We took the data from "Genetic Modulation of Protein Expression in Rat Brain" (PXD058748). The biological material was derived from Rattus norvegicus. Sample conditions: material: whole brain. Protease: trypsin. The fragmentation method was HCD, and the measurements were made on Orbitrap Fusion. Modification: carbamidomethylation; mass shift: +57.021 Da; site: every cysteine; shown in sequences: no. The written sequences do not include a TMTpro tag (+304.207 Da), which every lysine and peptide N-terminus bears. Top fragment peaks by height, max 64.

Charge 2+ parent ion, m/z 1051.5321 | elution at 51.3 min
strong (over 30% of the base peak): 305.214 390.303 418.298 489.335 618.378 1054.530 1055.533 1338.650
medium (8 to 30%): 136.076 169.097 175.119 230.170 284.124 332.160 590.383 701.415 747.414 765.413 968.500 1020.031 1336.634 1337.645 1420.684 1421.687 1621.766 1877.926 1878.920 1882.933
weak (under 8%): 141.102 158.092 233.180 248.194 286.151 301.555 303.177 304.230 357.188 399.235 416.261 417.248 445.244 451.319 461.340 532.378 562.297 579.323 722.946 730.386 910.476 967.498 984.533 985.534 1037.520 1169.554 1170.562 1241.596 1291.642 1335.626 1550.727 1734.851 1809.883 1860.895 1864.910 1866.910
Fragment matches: y_1 175.119; y_3 303.177; y_4 416.261; y_5 579.323; y_7 747.414; y_8 910.476; y_9 967.498; y_10 1054.530; y_11 1169.554; y_13 1337.645; b_1 418.298; b_2 489.335; b_3 618.378; b_4 765.413; y_1-NH3 158.092; y_3-NH3 286.151; y_4-NH3 399.235; y_5-NH3 562.297; y_7-NH3 730.386; y_14-CH4SO 1420.684; b_4-CH4SO 701.415; b_7-CH4SO 984.533; b_10-CH4SO 1291.642; a_1 390.303; a_2 461.340; a_3 590.383; internal PA-CO 141.102; internal PA 169.097; internal PAD 284.124; internal YPA 332.160; internal PAYL 445.244; imm Y 136.076; whole tag 305.214; y_9 isotope 968.500; b_7-CH4SO isotope 985.534; y_10 isotope 1055.533; y_13 isotope 1338.650
Peptide matches:
1. LAEM[+15.9949]PADSGYPAYLGAR (prob. 99%)
PTMs: oxidation on M4
Calculated mass: 2101.0475 Da
Error: +1.0 ppm
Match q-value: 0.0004
Precursor neutral mass: 2101.050 Da
Order taken from the database: P5-A6, P11-A12, G15-A16